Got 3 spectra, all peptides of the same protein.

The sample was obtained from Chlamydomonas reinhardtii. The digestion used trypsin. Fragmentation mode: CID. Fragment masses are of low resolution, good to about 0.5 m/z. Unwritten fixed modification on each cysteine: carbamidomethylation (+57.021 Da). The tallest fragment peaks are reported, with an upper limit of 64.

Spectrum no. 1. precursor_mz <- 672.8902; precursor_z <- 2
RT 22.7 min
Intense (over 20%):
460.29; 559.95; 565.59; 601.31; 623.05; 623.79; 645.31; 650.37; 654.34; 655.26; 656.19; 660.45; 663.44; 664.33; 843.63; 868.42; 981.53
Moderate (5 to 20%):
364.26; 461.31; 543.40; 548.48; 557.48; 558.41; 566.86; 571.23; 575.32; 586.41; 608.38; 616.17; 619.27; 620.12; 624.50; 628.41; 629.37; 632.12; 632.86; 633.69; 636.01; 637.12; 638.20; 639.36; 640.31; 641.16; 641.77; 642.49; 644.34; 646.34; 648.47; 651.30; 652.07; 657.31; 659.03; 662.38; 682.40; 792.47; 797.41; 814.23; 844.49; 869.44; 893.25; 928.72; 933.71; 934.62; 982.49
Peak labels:
- y_5+, 682.40
- y_6+, 797.41
- y_7+, 868.42
- y_8+, 981.53
- y_9++, 559.95
- b_3+, 364.26
- b_5+, 548.48
- b_6+, 663.44
- b_7+, 792.47
- b_6-H2O+, 645.31
- b_6-H2O+ M+1, 646.34
- y_7+ M+1, 869.44
- y_8+ M+1, 982.49
Candidate peptides:
#1 LLHLADELHKR [99%]

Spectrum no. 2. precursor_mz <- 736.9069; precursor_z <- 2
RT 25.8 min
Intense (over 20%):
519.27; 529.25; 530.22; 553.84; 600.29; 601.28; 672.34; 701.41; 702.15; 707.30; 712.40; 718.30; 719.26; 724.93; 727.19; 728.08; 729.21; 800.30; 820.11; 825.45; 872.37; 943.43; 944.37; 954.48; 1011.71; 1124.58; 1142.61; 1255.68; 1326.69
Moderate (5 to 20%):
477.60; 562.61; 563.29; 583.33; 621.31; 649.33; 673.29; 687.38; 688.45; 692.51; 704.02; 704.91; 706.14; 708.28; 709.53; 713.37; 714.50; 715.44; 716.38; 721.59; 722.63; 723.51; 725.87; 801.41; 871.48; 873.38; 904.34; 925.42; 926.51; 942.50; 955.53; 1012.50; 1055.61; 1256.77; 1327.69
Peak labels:
- y_5+, 519.27
- b_5+, 583.33
- b_6+, 712.40
- b_7+, 825.45
- b_8+, 954.48
- b_9+, 1055.61
- b_10+, 1142.61
- b_11+, 1255.68
- b_12+, 1326.69
- b_10-H2O+, 1124.58
- parent-H2O++, 728.08
- b_6+ M+1, 713.37
- b_8+ M+1, 955.53
- b_11+ M+1, 1256.77
- b_12+ M+1, 1327.69
Candidate peptides:
#1 RAVQQELETSIAK [99%]

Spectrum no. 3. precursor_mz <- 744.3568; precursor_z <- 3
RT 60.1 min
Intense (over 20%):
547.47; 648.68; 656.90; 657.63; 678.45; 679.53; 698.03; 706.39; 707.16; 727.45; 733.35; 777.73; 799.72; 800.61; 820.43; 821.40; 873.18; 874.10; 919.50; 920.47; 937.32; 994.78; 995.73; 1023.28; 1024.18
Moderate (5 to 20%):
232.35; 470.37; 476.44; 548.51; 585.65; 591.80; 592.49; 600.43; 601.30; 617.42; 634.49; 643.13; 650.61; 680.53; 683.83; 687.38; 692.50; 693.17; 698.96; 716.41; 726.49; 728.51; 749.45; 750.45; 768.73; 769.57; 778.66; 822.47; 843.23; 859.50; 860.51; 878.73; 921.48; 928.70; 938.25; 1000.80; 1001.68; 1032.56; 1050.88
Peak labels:
- y_5+, 547.47
- y_6+, 678.45
- y_7+, 749.45
- y_9+, 919.50
- y_10+, 1032.56
- y_11++, 585.65
- y_15++, 799.72
- y_16++, 873.18
- y_17++, 937.32
- y_18++, 994.78
- y_19++, 1023.28
- b_6+, 733.35
- b_10++, 600.43
- b_11++, 656.90
- b_14++, 777.73
- b_15++, 843.23
- b_16++, 878.73
- b_18++, 1000.80
- b_6-NH3+, 716.41
- y_13++ or b_12++, 706.39
- y_8+ or b_7+, 820.43
- y_5+ M+1, 548.51
- y_6+ M+1, 679.53
- y_9+ M+1, 920.47
Candidate peptides:
#1 WGDQFVSIEHLVAAMAEDGR [99%]

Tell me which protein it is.
Clp R domain-containing protein (CHLRE_02g090850v5, A0A2K3E193).

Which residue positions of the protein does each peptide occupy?
WGDQFVSIEHLVAAMAEDGR (198-217), LLHLADELHKR (664-674), RAVQQELETSIAK (932-944).

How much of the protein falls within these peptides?
44 of 1012 residues; coverage 4%.